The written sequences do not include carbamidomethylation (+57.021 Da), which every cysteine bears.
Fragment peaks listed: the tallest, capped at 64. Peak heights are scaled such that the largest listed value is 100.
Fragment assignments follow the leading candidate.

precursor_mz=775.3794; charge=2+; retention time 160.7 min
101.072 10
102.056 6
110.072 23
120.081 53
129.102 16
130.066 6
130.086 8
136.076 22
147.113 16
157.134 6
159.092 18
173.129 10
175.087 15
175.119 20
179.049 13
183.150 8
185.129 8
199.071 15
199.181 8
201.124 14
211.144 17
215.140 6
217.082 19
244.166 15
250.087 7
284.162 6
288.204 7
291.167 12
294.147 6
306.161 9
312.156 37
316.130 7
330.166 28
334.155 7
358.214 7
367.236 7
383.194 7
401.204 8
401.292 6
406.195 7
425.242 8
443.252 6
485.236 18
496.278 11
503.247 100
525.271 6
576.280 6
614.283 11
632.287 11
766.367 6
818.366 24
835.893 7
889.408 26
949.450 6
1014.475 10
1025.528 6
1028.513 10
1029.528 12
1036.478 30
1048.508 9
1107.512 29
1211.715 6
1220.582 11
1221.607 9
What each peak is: 147.113 is y1, 291.167 is y3, 406.195 is y4, 503.247 is y5, 632.287 is y6, 818.366 is y7, 889.408 is y8, 1036.478 is y9, 1107.512 is y10, 1220.582 is y11, 217.082 is b2, 330.166 is b3, 443.252 is b4, 129.102 is y1-H2O, 130.086 is y1-NH3, 485.236 is y5-H2O, 614.283 is y6-H2O, 199.071 is b2-H2O, 312.156 is b3-H2O, 425.242 is b4-H2O, 496.278 is b5-H2O, 102.056 is a1, 766.367 is prec-H2O++, 157.134 is internal-IA-CO, 173.129 is internal-SI-CO, 185.129 is internal-IA, 201.124 is internal-SI, 316.130 is internal-WE, 120.081 is immonium F, 159.092 is immonium W
Proposed sequence: ESIIAFAWEPN[+0.9840]GSK
Est. probability: 99%
Modified residues: deamidation on N11
Formula: C71H104N16O23
Theoretical neutral mass: 1548.7460 Da
Explained intensity: 63%
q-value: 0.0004
From protein: Eukaryotic translation initiation factor 3 subunit B (EIF3B, A0A8V0ZC55)

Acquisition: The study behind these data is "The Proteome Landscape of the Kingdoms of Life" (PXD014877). Conditions of this sample: organism: Gallus gallus; fraction: high-pH fraction 7. Protein digestion was performed with trypsin. Which instrument and fragmentation? Q Exactive and HCD.